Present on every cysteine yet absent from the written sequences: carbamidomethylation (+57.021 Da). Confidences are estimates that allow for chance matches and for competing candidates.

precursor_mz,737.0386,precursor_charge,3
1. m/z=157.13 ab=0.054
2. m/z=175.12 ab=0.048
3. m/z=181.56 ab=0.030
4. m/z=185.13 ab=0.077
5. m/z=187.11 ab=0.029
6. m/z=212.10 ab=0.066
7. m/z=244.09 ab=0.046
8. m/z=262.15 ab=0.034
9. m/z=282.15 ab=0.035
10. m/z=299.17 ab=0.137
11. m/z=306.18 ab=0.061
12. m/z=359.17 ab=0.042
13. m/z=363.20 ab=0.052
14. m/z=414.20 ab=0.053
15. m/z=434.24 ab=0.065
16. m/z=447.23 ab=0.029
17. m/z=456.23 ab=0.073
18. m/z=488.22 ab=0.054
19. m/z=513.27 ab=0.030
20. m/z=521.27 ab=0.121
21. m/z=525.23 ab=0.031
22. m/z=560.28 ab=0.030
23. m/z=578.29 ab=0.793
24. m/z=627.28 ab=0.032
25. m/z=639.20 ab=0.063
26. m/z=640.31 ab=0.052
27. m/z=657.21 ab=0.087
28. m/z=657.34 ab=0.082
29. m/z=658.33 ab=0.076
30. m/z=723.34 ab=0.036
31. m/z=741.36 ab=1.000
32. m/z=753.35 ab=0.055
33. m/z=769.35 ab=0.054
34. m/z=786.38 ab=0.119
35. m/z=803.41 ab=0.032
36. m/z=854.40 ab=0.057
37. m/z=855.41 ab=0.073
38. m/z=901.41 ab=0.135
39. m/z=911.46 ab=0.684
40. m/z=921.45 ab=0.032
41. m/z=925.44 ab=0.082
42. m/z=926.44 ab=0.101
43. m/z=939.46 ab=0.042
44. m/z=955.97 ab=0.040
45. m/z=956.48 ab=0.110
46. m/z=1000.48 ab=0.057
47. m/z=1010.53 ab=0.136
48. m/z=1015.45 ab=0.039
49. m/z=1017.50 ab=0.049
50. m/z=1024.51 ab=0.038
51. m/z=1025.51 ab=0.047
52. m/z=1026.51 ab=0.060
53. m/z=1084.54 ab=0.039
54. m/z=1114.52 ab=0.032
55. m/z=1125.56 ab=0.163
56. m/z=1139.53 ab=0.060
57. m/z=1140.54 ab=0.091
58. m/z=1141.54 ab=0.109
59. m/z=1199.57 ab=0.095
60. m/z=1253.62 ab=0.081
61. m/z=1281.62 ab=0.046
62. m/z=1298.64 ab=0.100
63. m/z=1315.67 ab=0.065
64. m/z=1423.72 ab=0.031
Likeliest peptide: LANPNFEK[Acetyl]QDVK[Acetyl]YGSATSR
Certainty: good
Not ruled out: none in contention
Modified residues: acetylation on K8 and acetylation on K12
Molecular formula: C96H149N27O33
Monoisotopic mass: 2208.0811 Da
Intensity explained: 76%
Cleavages seen: 15 of 18
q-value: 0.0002
Protein: 3-keto-steroid reductase ERG27 (ERG27, Q12452)
Protein's organism: Saccharomyces cerevisiae
Fragment matches:
1. m/z=157.13 ab=0.054 assignment=a2
2. m/z=175.12 ab=0.048 assignment=y1
3. m/z=181.56 ab=0.030 assignment=none
4. m/z=185.13 ab=0.077 assignment=b2
5. m/z=187.11 ab=0.029 assignment=none
6. m/z=212.10 ab=0.066 assignment=internal NP
7. m/z=244.09 ab=0.046 assignment=internal QD
8. m/z=262.15 ab=0.034 assignment=y2
9. m/z=282.15 ab=0.035 assignment=b3-NH3
10. m/z=299.17 ab=0.137 assignment=b3
11. m/z=306.18 ab=0.061 assignment=none
12. m/z=359.17 ab=0.042 assignment=internal PNF
13. m/z=363.20 ab=0.052 assignment=y3
14. m/z=414.20 ab=0.053 assignment=internal K[Acetyl]QD
15. m/z=434.24 ab=0.065 assignment=y4
16. m/z=447.23 ab=0.029 assignment=y8-H2O^2
17. m/z=456.23 ab=0.073 assignment=y8^2
18. m/z=488.22 ab=0.054 assignment=internal PNFE
19. m/z=513.27 ab=0.030 assignment=internal K[Acetyl]QDV
20. m/z=521.27 ab=0.121 assignment=y5
21. m/z=525.23 ab=0.031 assignment=none
22. m/z=560.28 ab=0.030 assignment=y6-H2O
23. m/z=578.29 ab=0.793 assignment=y6
24. m/z=627.28 ab=0.032 assignment=none
25. m/z=639.20 ab=0.063 assignment=none
26. m/z=640.31 ab=0.052 assignment=b6-NH3
27. m/z=657.21 ab=0.087 assignment=none
28. m/z=657.34 ab=0.082 assignment=b6
29. m/z=658.33 ab=0.076 assignment=internal PNFEK[Acetyl]
30. m/z=723.34 ab=0.036 assignment=y7-H2O
31. m/z=741.36 ab=1.000 assignment=y7
32. m/z=753.35 ab=0.055 assignment=none
33. m/z=769.35 ab=0.054 assignment=b7-NH3
34. m/z=786.38 ab=0.119 assignment=b7
35. m/z=803.41 ab=0.032 assignment=none
36. m/z=854.40 ab=0.057 assignment=none
37. m/z=855.41 ab=0.073 assignment=none
38. m/z=901.41 ab=0.135 assignment=none
39. m/z=911.46 ab=0.684 assignment=y8
40. m/z=921.45 ab=0.032 assignment=none
41. m/z=925.44 ab=0.082 assignment=none
42. m/z=926.44 ab=0.101 assignment=none
43. m/z=939.46 ab=0.042 assignment=b8-NH3
44. m/z=955.97 ab=0.040 assignment=y16^2
45. m/z=956.48 ab=0.110 assignment=b8
46. m/z=1000.48 ab=0.057 assignment=none
47. m/z=1010.53 ab=0.136 assignment=y9
48. m/z=1015.45 ab=0.039 assignment=none
49. m/z=1017.50 ab=0.049 assignment=none
50. m/z=1024.51 ab=0.038 assignment=none
51. m/z=1025.51 ab=0.047 assignment=none
52. m/z=1026.51 ab=0.060 assignment=none
53. m/z=1084.54 ab=0.039 assignment=b9
54. m/z=1114.52 ab=0.032 assignment=none
55. m/z=1125.56 ab=0.163 assignment=y10
56. m/z=1139.53 ab=0.060 assignment=none
57. m/z=1140.54 ab=0.091 assignment=none
58. m/z=1141.54 ab=0.109 assignment=none
59. m/z=1199.57 ab=0.095 assignment=b10
60. m/z=1253.62 ab=0.081 assignment=y11
61. m/z=1281.62 ab=0.046 assignment=b11-NH3
62. m/z=1298.64 ab=0.100 assignment=b11
63. m/z=1315.67 ab=0.065 assignment=none
64. m/z=1423.72 ab=0.031 assignment=y12

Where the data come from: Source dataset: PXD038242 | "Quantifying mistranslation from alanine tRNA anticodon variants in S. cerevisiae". Source organism: Saccharomyces cerevisiae. Sample details: material: cells; medium: medium lacking leucine and uracil. The peptides come from proteins digested with trypsin. How were the spectra acquired? On Orbitrap Eclipse, using HCD.